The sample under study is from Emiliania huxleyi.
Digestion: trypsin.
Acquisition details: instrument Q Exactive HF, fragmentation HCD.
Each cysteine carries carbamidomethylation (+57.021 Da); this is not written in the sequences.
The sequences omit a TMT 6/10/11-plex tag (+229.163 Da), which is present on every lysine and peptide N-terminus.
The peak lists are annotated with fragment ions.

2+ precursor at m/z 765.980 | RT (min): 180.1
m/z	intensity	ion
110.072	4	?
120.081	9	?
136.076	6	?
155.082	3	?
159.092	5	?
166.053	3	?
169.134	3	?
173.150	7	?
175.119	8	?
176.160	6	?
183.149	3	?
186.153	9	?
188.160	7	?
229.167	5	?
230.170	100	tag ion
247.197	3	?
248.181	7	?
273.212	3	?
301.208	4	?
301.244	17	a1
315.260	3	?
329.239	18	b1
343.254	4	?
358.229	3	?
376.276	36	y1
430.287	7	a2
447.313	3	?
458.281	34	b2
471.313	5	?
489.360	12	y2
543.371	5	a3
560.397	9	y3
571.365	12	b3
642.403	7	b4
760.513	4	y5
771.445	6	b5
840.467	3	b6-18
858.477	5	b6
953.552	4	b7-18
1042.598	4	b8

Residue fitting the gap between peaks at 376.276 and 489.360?
The spacing comes out at 113.084. That corresponds to leucine or isoleucine (L/I), residue mass 113.084.

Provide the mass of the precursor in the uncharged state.
Neutral mass: 1529.945 Da; formula: (m/z − 1.00728) × 2.

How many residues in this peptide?
The peptide is 10 residues long.

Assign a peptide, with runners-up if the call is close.
VEIAESLALK
Match confidence: confident, 99%